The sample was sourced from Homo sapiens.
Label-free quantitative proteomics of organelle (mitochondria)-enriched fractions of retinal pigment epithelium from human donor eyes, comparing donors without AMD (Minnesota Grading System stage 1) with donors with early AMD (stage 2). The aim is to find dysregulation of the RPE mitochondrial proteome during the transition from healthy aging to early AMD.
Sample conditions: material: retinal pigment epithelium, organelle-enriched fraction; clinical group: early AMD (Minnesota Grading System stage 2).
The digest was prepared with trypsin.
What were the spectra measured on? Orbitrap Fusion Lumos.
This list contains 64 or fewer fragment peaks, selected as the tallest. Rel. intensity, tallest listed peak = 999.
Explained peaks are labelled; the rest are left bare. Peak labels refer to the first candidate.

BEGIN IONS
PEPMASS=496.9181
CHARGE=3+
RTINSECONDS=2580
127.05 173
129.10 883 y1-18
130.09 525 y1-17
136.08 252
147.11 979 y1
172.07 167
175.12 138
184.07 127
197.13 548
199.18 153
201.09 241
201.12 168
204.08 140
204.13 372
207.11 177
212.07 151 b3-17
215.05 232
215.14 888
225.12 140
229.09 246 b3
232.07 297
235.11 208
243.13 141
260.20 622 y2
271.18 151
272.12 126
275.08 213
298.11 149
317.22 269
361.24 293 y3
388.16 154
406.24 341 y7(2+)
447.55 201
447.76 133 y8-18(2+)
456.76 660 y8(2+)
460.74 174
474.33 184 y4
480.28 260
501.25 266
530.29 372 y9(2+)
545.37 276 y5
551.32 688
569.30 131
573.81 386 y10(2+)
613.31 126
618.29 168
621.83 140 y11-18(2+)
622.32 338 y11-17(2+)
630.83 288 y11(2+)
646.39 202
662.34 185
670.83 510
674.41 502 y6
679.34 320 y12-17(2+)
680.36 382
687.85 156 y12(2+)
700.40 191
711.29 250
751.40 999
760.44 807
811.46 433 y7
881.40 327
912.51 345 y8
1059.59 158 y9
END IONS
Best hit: GGNNSFTHEALTLK
Confidence: high
PTMs: none; Molecular formula: C64H101N19O22; Theoretical neutral mass: 1487.7369 Da; Precursor error: -2.9 ppm; Matched intensity: 43%; Bonds covered: 12 of 13; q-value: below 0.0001; Source protein: Signal recognition particle receptor subunit alpha (SRPRA, P08240); Order not fixed by the main ion series: none
Probable second peptide in the scan: EIAEAYLGK (2+), giving 204.13 [y2] | 243.13 [b2] | 317.22 [y3] | 480.28 [y4] | 551.32 [y5] | 680.36 [y6] | 751.40 [y7]